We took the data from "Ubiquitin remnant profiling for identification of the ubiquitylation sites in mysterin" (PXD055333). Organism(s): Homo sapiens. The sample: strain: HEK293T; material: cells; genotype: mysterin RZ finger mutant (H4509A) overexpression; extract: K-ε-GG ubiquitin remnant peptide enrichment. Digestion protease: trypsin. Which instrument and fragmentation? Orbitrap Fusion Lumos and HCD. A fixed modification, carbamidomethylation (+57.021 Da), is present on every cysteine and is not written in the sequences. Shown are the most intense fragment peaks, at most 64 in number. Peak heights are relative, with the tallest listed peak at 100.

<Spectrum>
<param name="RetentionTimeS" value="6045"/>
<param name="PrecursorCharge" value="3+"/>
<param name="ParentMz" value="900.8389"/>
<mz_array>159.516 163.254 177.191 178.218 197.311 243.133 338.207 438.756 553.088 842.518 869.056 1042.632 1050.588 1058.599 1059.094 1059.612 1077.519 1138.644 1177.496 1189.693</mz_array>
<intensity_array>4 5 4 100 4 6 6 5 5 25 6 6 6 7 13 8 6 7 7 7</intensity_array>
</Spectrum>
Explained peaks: 842.518 y7; 1042.632 y9 +SI; 1189.693 y10 +F; 1058.599 y19²⁺; 243.133 b2 +EL; 338.207 b3-H2O; 1059.094 y19²⁺ M+1
Candidate: ELLASAPTGSGK[GG]TLAFSIPILMQLK
Match confidence: low, 60%